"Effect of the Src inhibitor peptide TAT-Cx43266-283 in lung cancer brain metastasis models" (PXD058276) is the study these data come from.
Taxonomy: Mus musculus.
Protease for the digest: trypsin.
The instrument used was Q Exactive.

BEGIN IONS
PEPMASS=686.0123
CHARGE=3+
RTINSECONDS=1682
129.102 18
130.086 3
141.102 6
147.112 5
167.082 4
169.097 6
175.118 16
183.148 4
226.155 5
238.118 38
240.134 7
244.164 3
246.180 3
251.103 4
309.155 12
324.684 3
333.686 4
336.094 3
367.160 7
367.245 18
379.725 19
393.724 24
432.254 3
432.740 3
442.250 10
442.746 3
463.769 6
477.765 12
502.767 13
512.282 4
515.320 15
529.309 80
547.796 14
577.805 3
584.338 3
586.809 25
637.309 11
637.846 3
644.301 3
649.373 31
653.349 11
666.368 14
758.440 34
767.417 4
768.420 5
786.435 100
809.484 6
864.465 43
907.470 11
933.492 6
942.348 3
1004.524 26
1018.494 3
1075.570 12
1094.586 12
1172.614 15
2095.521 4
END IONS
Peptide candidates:
- PIRPGQHPAAS[Phospho]PTHPGTVR (confidence 99%)
Modified residues: phosphorylation on S11
Monoisotopic mass: 2055.0164 Da
Matched intensity: 74%
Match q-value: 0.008
Protein: Kinesin-1 heavy chain (Kif5b, Q61768)
Species: Mus musculus
Neutral mass: 2055.015 Da
Fragment assignments: 141.10 (int. PA-CO); 169.10 (int. PA); 175.12 (y1); 183.15 (a2); 240.13 (int. PAA); 324.68 (y6-H2O^2); 333.69 (y6^2); 336.09 (int. AS[Phospho]P); 367.25 (b3); 393.72 (b7^2); 432.25 (y4); 432.74 (y8^2); 442.25 (b8^2); 477.77 (b9^2); 502.77 (y10-H3PO4^2); 512.28 (y5-NH3); 529.31 (y5); 547.80 (b11-H3PO4^2); 586.81 (y12-H3PO4^2); 649.37 (b6); 653.35 (prec-H3PO4^3); 666.37 (y6); 758.44 (a7); 767.42 (y7); 768.42 (b7-H2O); 786.44 (b7); 864.47 (y8); 933.49 (y9-H3PO4); 1004.52 (y10-H3PO4); 1075.57 (y11-H3PO4); 1094.59 (b11-H3PO4); 1172.61 (y12-H3PO4)